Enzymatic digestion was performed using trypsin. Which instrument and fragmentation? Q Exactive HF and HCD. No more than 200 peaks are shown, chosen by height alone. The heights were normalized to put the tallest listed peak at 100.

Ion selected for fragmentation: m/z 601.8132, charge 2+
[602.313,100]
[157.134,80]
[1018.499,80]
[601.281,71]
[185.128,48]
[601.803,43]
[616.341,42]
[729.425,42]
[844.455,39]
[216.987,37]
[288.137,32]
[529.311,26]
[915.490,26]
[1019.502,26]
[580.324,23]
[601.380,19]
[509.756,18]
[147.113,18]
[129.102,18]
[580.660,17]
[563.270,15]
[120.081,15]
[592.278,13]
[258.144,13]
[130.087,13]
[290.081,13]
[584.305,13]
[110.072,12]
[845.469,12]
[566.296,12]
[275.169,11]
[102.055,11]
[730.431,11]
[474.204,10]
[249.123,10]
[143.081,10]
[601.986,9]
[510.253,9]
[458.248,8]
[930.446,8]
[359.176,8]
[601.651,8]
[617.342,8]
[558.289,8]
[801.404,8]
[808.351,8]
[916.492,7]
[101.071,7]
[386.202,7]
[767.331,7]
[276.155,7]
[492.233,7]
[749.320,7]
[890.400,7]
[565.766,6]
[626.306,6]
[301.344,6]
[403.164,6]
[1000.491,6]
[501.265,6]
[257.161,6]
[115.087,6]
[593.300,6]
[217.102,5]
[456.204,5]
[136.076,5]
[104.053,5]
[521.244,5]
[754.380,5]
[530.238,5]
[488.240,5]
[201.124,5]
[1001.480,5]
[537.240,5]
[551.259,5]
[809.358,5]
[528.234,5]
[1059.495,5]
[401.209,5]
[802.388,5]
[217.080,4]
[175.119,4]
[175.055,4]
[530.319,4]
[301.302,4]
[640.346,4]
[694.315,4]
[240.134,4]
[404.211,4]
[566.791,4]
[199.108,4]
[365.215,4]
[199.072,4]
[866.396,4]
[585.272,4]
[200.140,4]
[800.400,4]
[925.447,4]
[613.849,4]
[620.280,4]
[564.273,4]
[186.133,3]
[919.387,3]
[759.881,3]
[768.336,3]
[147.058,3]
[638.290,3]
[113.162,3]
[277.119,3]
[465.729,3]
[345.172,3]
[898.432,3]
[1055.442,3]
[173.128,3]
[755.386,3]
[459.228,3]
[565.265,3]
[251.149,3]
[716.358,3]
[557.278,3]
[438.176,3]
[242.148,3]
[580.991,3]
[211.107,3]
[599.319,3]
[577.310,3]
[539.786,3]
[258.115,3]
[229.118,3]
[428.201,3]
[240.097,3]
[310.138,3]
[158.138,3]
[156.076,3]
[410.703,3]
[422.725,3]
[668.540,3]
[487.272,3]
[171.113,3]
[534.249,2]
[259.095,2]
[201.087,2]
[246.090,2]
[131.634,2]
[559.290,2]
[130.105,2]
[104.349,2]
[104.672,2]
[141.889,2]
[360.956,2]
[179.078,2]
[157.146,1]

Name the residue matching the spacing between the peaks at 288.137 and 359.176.
Measured gap 71.039 versus residue mass 71.037: a match to alanine (A).

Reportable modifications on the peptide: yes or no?
No modifications to list.

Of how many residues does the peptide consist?
Its length is 11 residues.

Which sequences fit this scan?
  ALCADLSPREK (99%)

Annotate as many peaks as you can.
| m/z | ion |
|---|---|
| 147.113 | y1 |
| 276.155 | y2 |
| 529.311 | y4 |
| 616.341 | y5 |
| 729.425 | y6 |
| 365.215 | y6++ |
| 844.455 | y7 |
| 915.490 | y8 |
| 458.248 | y8++ |
| 1018.499 | y9 |
| 509.756 | y9++ |
| 566.296 | y10++ |
| 185.128 | b2 |
| 288.137 | b3 |
| 359.176 | b4 |
| 474.204 | b5 |
| 129.102 | y1-H2O |
| 130.087 | y1-NH3 |
| 258.144 | y2-H2O |
| 599.319 | y5-NH3 |
| 1000.491 | y9-H2O |
| 1001.480 | y9-NH3 |
| 157.134 | a2 |
| 593.300 | prec-NH3++ |
| 147.058 | CA-CO internal |
| 173.128 | LS-CO internal |
| 175.055 | CA internal |
| 201.124 | LS internal |
| 217.102 | LC internal |
| 229.118 | DL internal |
| 290.081 | CAD internal |
| 403.164 | LCAD internal |
| 102.055 | immonium E |
| 130.105 | y1-H2O isotope |
| 158.138 | a2 isotope |
| 186.133 | b2 isotope |
| 510.253 | y9++ isotope |
| 530.319 | y4 isotope |
| 617.342 | y5 isotope |
| 730.431 | y6 isotope |
| 916.492 | y8 isotope |
| 1019.502 | y9 isotope |